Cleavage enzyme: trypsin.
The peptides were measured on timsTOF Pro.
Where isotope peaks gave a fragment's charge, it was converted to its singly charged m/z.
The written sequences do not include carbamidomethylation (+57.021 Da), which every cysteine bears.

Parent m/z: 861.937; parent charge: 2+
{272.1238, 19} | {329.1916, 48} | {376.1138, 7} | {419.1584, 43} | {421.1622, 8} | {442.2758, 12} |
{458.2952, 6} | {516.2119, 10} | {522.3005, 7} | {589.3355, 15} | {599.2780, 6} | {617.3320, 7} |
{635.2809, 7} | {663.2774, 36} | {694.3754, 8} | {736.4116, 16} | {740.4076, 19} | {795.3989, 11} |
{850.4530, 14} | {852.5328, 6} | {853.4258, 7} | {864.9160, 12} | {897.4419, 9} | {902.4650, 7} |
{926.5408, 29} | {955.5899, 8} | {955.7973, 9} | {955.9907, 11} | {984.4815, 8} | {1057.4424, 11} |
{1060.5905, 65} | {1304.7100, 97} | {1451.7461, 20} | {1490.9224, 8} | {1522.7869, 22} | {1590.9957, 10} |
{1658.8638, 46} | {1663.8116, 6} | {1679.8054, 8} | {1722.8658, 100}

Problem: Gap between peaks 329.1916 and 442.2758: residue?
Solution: They sit 113.0842 apart, and that matches leucine or isoleucine (L/I) (residue mass 113.0841).

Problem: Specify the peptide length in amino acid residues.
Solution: Residues: 15.

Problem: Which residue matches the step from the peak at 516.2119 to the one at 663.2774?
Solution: The match is phenylalanine (F): gap 147.0655, residue mass 147.0684.

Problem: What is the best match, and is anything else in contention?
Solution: AEAM[Oxidation]PFPLNFFLPGR (secure, 99%)

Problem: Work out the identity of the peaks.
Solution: 1722.8658 is precursor | 1304.7100 is y11 | 1060.5905 is y9 | 329.1916 is y3 | 419.1584 is b4 | 663.2774 is b6 | 1522.7869 is y13 | 1451.7461 is y12 | 272.1238 is b3 | 736.4116 is y6 | 850.4530 is y7 | 442.2758 is y4 | 516.2119 is b5 | 853.4258 is precursor-NH3++ | 635.2809 is a6 | 599.2780 is b6-CH4SO

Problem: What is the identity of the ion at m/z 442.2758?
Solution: The ion y4 gives the peak at m/z 442.2758; it corresponds to the last 4 residues (LPGR), charge 1+.